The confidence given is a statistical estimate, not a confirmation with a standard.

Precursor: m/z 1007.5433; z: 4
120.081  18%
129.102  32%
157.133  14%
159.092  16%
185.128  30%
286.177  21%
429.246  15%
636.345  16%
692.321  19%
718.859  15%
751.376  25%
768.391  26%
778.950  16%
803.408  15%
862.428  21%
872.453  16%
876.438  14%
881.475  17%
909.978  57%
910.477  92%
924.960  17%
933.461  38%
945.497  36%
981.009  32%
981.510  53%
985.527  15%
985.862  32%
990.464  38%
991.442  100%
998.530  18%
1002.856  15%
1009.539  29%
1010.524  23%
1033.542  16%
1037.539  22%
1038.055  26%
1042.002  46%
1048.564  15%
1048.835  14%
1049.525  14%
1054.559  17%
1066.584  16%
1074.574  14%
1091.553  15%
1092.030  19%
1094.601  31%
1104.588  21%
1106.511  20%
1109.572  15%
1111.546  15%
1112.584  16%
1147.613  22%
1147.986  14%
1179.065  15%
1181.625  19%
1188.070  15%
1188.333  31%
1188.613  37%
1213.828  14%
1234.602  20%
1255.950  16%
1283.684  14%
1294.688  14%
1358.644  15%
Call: LTMELELTAAPEGKEQVLLAAPEGELLAVMKDGTVGFR - 0.90
Modifications: none
Elemental formula: C178H296N44O57S2
Mass error: +9.5 ppm
Bond coverage: 10 of 37
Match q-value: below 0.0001
From protein: Beta-hexosaminidase Amuc_2136 (Amuc_2136, B2UPR7)
Residues: 627-664
Assignments:
120.081  18% <imm(F)>
129.102  32% <?>
157.133  14% <?>
159.092  16% <?>
185.128  30% <?>
286.177  21% <internal-LTA>
429.246  15% <?>
636.345  16% <y6>
692.321  19% <?>
718.859  15% <?>
751.376  25% <y7>
768.391  26% <?>
778.950  16% <?>
803.408  15% <?>
862.428  21% <y8-NH3>
872.453  16% <?>
876.438  14% <?>
881.475  17% <?>
909.978  57% <y17(2+)>
910.477  92% <y17(2+) iso1>
924.960  17% <?>
933.461  38% <?>
945.497  36% <y18(2+)>
981.009  32% <y19(2+)>
981.510  53% <y19(2+) iso1>
985.527  15% <y28(3+)>
985.862  32% <y28(3+) iso1>
990.464  38% <?>
991.442  100% <?>
998.530  18% <?>
1002.856  15% <?>
1009.539  29% <?>
1010.524  23% <y9>
1033.542  16% <?>
1037.539  22% <y20(2+)>
1038.055  26% <?>
1042.002  46% <?>
1048.564  15% <?>
1048.835  14% <?>
1049.525  14% <?>
1054.559  17% <?>
1066.584  16% <y31(3+)>
1074.574  14% <?>
1091.553  15% <y10-H2O>
1092.030  19% <?>
1094.601  31% <?>
1104.588  21% <?>
1106.511  20% <?>
1109.572  15% <y10>
1111.546  15% <?>
1112.584  16% <?>
1147.613  22% <?>
1147.986  14% <?>
1179.065  15% <?>
1181.625  19% <?>
1188.070  15% <?>
1188.333  31% <?>
1188.613  37% <?>
1213.828  14% <?>
1234.602  20% <?>
1255.950  16% <?>
1283.684  14% <?>
1294.688  14% <?>
1358.644  15% <?>

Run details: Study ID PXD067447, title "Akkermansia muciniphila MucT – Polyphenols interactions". The analysed material came from Akkermansia muciniphila ATCC BAA-835. Sample conditions: strain: MucT (ATCC BAA-835); material: cells; medium: basal medium; treatment: vehicle control; time: 12 h. Protein digestion was performed with trypsin. Acquisition details: instrument Orbitrap Exploris 480, fragmentation HCD.